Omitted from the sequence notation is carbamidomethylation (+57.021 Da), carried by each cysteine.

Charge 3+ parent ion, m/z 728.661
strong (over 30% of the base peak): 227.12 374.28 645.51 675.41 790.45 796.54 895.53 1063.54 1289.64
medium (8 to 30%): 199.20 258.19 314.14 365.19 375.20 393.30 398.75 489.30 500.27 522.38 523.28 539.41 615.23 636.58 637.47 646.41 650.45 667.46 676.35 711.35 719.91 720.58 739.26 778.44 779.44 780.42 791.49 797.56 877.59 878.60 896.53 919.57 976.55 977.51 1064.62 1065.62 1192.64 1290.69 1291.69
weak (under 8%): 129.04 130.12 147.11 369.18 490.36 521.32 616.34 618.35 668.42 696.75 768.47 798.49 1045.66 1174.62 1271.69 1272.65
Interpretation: QPALEQEVPESGEDGEDARQ (very strong, 99%)
Theoretical neutral mass: 2182.9614 Da
Share of listed intensity explained: 75%
Backbone bonds with an ion: 14 of 19
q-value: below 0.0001
Protein match: Dense granule protein 7 (GRA7, O00933)
Residues: 217-236
Species: Toxoplasma gondii
Observed mass: 2182.961 Da
Order not shown by the fragments: Q1-E5, A18-R19
Marked peaks:
y(1)+ 147.11
y(3)+ 374.28
y(3)+ M+1 375.20
b(4)-NH3+ 393.30
y(4)+ 489.30
b(5)-H2O+ 521.32
b(5)-NH3+ 522.38
b(5)-NH3+ M+1 523.28
b(5)+ 539.41
y(5)+ 618.35
y(12)-H2O++ 636.58
y(12)++ 645.51
b(6)-NH3+ 650.45
b(6)+ 667.46
b(6)+ M+1 668.42
y(6)+ 675.41
y(6)+ M+1 676.35
a(7)+ 768.47
b(7)-H2O+ 778.44
b(7)-NH3+ 779.44
b(7)-NH3+ M+1 780.42
y(7)+ 790.45
y(7)+ M+1 791.49
b(7)+ 796.54
b(7)+ M+1 797.56
b(8)-H2O+ 877.59
b(8)-H2O+ M+1 878.60
b(8)+ 895.53
b(8)+ M+1 896.53
y(8)+ 919.57
y(9)+ 976.55
y(9)+ M+1 977.51
y(10)+ 1063.54
y(10)+ M+1 1064.62
y(11)-H2O+ 1174.62
y(11)+ 1192.64
y(12)-H2O+ 1271.69
y(12)+ 1289.64
y(12)+ M+1 1290.69

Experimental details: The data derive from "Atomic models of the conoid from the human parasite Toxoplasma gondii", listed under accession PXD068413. The sample comes from Toxoplasma gondii. Digestion of the proteins employed trypsin. Instrument: Orbitrap Eclipse. MS2 resolution: low (0.5 m/z tolerance).